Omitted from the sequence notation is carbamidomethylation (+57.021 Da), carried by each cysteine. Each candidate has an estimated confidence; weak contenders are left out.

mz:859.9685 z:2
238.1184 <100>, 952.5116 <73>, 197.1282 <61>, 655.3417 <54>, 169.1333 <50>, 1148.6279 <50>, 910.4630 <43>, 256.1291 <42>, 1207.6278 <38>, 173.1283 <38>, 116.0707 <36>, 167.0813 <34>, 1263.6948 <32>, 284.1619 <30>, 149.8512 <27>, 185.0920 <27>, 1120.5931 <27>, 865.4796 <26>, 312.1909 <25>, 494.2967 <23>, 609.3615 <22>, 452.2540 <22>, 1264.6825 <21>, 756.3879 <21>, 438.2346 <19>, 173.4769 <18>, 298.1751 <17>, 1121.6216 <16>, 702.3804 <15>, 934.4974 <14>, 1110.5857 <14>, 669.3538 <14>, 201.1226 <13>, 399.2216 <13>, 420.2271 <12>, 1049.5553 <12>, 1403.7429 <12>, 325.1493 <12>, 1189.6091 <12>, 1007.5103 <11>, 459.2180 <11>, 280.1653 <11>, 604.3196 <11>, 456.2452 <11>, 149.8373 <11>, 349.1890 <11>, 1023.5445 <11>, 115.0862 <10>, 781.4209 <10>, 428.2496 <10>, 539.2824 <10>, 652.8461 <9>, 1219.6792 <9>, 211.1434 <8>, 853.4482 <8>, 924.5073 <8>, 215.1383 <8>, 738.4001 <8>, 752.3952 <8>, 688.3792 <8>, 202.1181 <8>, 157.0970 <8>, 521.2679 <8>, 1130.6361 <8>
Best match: SLPSAPVSK[GG]EPLSPVP 99%
Mods: a diglycine remnant of ubiquitin on K9
Elemental formula: C77H127N19O25
Theoretical neutral mass: 1717.9251 Da
Precursor mass error: -1.5 ppm
Matched intensity: 56%
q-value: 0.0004
Source protein: Leucine-rich repeat-containing protein 3 (Lrrc3, P59034)
Organism: Mus musculus
Neutral mass: 1717.922 Da
Assigned peaks: [(116.0707, "y1+"), (215.1383, "y2+"), (312.1909, "y3+"), (399.2216, "y4+"), (609.3615, "y6+"), (738.4001, "y7+"), (1263.6948, "y11+"), (201.1226, "b2+"), (298.1751, "b3+"), (456.2452, "b5+"), (1110.5857, "b10+"), (1207.6278, "b11+"), (604.3196, "b11++"), (197.1282, "y2-H2O+"), (494.2967, "y5-H2O+"), (1049.5553, "y9-H2O+"), (1148.6279, "y10-H2O+"), (1403.7429, "y13-H2O+"), (702.3804, "y13-H2O++"), (280.1653, "b3-H2O+"), (438.2346, "b5-H2O+"), (1189.6091, "b11-H2O+"), (173.1283, "a2+"), (428.2496, "a5+"), (238.1184, "internal PSA-H2O"), (256.1291, "internal PSA"), (284.1619, "internal PVS"), (459.2180, "internal SK[GG]E"), (539.2824, "internal PSAPVS"), (655.3417, "internal PVSK[GG]E"), (752.3952, "internal PVSK[GG]EP")]

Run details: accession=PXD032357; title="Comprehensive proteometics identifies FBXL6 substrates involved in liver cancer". Species sampled: Mus musculus. Conditions of this sample: material: liver tissue; health: hepatocellular carcinoma. Enzyme: trypsin. Instrument: Orbitrap Fusion; fragmentation: HCD.